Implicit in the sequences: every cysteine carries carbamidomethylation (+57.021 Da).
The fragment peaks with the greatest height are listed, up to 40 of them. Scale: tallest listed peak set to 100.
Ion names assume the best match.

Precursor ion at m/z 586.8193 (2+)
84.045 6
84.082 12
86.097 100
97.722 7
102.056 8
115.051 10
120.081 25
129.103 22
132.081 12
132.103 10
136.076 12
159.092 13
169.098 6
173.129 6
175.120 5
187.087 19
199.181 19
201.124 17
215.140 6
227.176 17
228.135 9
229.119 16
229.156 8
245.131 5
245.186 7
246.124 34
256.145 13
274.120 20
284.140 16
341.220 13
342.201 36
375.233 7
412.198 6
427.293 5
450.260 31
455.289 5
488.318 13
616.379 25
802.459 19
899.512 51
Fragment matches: y1+ +R (175.120); y3+ +SL (375.233); y4+ +I (488.318); y5+ +Q (616.379); y6+ +W (802.459); y7+ +P (899.512); y7++ (450.260); b2+ +SW (274.120); a2+ (246.124); int IS-CO (173.129); int IS (201.124); int WP-CO (256.145); int WP (284.140); int PWQ (412.198); immonium Q-NH3 (84.045); immonium L/I (86.097); immonium W (159.092)
Interpretation: SWPWQISLR
P(correct): 70%
Alternatives: SWPWQLSLR (25%)
I/L variants: identical fragment masses.
Precursor neutral mass: 1171.624 Da

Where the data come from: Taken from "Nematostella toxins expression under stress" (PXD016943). This one is from Nematostella vectensis. The sample: material: whole polyps (3 females pooled); strain: North Carolina population; treatment: control (20 °C, normal conditions). Peptides were generated by digestion with trypsin. MS/MS on Q Exactive, fragmentation by HCD.